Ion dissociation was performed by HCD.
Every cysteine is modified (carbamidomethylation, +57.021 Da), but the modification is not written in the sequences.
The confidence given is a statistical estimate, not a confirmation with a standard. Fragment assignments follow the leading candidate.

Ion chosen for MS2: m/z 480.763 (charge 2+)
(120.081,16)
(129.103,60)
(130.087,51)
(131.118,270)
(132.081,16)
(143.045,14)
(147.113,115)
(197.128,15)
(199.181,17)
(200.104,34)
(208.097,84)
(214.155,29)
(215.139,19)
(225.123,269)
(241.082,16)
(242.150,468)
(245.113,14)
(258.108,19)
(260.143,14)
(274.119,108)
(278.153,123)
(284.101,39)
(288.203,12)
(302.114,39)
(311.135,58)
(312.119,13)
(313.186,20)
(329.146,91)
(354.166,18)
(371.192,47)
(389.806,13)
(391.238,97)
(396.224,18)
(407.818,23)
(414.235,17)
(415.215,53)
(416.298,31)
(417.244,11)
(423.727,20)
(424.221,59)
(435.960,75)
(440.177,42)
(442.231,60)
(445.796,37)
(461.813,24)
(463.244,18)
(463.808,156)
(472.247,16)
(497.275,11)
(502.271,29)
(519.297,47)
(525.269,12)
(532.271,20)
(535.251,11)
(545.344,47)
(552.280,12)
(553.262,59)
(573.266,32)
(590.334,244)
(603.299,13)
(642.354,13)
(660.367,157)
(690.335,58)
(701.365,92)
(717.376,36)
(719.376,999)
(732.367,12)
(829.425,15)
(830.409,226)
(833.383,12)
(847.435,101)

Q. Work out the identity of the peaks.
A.
y6	719.376
b2	242.150
b2-NH3	225.123
y5	590.334
y7-NH3	830.409
y2	278.153
y1	147.113
y7	847.435
y3	391.238
y6-H2O	701.365
int QEA	329.146
b4	442.231
y1-H2O	129.103
y7++	424.221
b5-NH3	553.262
int QEA-H2O	311.135
y7-H2O++	415.215
y1-NH3	130.087
b3	371.192
y4	519.297
int AQ	200.104
y4-NH3	502.271
a2	214.155
int AQI	313.186
int QE	258.108
b3-NH3	354.166
a4	414.235
precursor-NH3++	472.247
y7-H2O	829.425
y2-H2O	260.143
b5-H2O	552.280

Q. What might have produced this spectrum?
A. LQEAQIMK [0.99]

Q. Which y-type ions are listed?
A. y1, y2, y3, y4, y5, y6 and y7.

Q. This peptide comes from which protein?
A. Tyrosine-protein kinase Yes (YES1, P07947), residues 318 to 325.

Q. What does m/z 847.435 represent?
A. Ion: y7. m/z: 847.435. Corresponds to the last 7 residues (QEAQIMK), charge 1+.

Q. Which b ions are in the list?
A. b2, b3 and b4.